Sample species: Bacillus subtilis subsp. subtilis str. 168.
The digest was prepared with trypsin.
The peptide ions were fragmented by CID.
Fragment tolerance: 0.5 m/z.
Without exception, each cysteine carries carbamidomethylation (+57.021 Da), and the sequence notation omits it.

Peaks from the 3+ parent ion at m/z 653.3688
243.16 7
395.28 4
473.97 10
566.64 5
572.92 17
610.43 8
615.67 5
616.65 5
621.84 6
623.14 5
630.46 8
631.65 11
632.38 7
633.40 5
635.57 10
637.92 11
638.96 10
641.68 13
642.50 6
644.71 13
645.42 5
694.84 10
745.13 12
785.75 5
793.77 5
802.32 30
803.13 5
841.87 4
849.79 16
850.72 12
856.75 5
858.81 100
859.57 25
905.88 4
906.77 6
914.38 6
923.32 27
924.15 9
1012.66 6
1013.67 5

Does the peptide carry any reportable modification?
Negative.

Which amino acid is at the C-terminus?
Lysine, written K.

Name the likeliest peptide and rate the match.
IELNTLGRDTSKLEQIK 99%

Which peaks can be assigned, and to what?
630.46 [y5], 473.97 [y8^2 +TSK], 637.92 [y11^2 +GRD], 694.84 [y12^2 +L], 745.13 [y13^2 +T], 802.32 [y14^2 +N], 858.81 [y15^2 +L], 572.92 [y15^3], 923.32 [y16^2 +E], 243.16 [b2 +IE], 1012.66 [b9], 906.77 [b16^2], 849.79 [y15-H2O^2 or b15^2], 1013.67 [b9 iso1]